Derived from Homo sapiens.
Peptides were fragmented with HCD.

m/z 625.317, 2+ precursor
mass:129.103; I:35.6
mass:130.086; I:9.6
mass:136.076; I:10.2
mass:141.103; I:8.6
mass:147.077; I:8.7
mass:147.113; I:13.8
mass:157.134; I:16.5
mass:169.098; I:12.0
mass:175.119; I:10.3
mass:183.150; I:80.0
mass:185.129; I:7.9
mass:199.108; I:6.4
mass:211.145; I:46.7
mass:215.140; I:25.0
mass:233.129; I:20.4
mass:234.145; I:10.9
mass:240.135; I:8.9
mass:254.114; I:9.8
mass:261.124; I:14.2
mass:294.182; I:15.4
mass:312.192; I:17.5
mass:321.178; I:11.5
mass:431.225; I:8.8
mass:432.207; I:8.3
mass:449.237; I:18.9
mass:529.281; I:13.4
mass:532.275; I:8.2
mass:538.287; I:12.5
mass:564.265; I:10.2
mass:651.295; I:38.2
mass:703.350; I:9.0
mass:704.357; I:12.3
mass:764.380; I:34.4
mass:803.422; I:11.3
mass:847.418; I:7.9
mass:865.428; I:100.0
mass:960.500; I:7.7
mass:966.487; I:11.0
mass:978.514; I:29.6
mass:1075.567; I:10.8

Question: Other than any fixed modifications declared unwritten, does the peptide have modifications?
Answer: Modifications to report: none.

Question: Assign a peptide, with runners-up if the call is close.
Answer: SSPLTLSDQSSK, 99%

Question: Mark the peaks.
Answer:
mz,ion
129.103,y(1)-H2O
130.086,y(1)-NH3
147.077,a(2)
147.113,y(1)
183.150,int PL-CO
211.145,int PL
215.140,int LT
234.145,y(2)
254.114,b(3)-H2O
294.182,int PLT-H2O
312.192,int PLT
321.178,y(3)
431.225,y(4)-H2O
432.207,y(4)-NH3
449.237,y(4)
529.281,y(10)-H2O++
538.287,y(10)++
564.265,y(5)
651.295,y(6)
764.380,y(7)
847.418,y(8)-H2O
865.428,y(8)
960.500,y(9)-H2O
978.514,y(9)
1075.567,y(10)

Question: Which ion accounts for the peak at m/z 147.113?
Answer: m/z 147.113 is labelled y(1), which refers to the last residue (K), charge 1+.